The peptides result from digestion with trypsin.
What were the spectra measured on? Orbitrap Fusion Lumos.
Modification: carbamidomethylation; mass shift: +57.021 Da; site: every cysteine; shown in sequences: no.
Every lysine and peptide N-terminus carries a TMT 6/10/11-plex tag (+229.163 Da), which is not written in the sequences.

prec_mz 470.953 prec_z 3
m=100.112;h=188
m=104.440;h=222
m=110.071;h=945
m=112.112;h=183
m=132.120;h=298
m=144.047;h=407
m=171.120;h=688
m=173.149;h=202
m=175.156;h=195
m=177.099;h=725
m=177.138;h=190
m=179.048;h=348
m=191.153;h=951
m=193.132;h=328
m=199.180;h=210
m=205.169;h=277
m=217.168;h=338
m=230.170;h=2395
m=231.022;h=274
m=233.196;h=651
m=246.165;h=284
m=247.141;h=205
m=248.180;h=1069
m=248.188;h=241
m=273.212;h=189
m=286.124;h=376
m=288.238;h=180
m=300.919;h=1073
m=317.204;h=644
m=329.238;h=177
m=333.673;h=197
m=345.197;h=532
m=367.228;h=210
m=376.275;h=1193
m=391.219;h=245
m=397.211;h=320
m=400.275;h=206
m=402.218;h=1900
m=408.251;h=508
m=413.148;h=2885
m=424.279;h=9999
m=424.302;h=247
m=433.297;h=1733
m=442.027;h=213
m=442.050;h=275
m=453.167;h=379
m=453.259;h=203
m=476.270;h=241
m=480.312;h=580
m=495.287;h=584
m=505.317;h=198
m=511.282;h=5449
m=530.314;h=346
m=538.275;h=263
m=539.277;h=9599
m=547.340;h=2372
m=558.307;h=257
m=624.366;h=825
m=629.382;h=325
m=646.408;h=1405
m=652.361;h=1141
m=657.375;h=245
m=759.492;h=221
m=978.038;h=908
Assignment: DGHLIVNGK (0.99)
Mods: only the fixed ones; Formula: C57[13C]8H109N15[15N]2O17; Explained intensity: 51%; Backbone bonds with an ion: 8 of 8; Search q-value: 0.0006; Neutral mass: 1409.837 Da; Order not fixed by the main ion series: none
Fragment assignments:
  539.28 b3
  511.28 a3
  230.17 intact tag
  547.34 y3
  402.22 b2
  433.30 y2
  646.41 y4
  376.28 y1
  652.36 b4
  110.07 imm H
  624.37 a4
  317.20 a1
  345.20 b1
  530.31 y3-NH3
  629.38 y4-NH3
  759.49 y5
  505.32 y7^2